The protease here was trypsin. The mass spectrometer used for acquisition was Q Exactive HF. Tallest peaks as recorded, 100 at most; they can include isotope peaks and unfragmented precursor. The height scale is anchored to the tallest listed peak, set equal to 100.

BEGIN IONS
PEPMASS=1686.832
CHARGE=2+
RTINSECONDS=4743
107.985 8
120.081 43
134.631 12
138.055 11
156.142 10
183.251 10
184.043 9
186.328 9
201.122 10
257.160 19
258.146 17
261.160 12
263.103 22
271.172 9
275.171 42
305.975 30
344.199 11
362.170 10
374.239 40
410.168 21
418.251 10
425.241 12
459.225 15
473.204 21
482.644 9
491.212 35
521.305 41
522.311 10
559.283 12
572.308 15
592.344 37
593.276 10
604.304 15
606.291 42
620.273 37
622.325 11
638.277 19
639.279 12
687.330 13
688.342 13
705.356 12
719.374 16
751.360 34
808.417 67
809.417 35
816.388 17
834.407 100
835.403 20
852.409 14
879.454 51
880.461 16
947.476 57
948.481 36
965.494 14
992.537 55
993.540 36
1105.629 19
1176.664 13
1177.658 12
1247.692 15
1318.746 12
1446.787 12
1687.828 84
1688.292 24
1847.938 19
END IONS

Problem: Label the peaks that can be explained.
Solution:
- immonium F, 120.08
- a2, 201.12
- y2-H2O, 257.16
- y2-NH3, 258.15
- int. FL, 261.16
- int. FD, 263.10
- y2, 275.17
- int. VFD, 362.17
- y3, 374.24
- int. FDF, 410.17
- b4-H2O, 473.20
- b4, 491.21
- y4, 521.31
- y4 M+1, 522.31
- y5, 592.34
- b5-H2O, 620.27
- b5, 638.28
- b5 M+1, 639.28
- b6, 751.36
- y7, 808.42
- y7 M+1, 809.42
- b7-H2O, 834.41
- b7-H2O M+1, 835.40
- b7, 852.41
- y8, 879.45
- y8 M+1, 880.46
- b8-H2O, 947.48
- b8-H2O M+1, 948.48
- b8, 965.49
- y9, 992.54
- y9 M+1, 993.54
- y10, 1105.63
- y11, 1176.66
- y11 M+1, 1177.66
- y12, 1247.69
- y13, 1318.75
- y15, 1446.79

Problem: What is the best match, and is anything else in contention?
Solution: EVFDFLTILQC[+57.0215]C[+57.0215]PTSDGAAAAILASEAFVQK (confident)

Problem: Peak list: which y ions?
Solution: y2, y3, y4, y5, y7, y8, y9, y10, y11, y12, y13 and y15.

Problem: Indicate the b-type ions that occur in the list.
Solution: b4, b5, b6, b7 and b8.

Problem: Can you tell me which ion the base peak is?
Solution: Peak m/z 834.407 -> b7-H2O: the first 7 residues (EVFDFLT), charge 1+ after loss of water.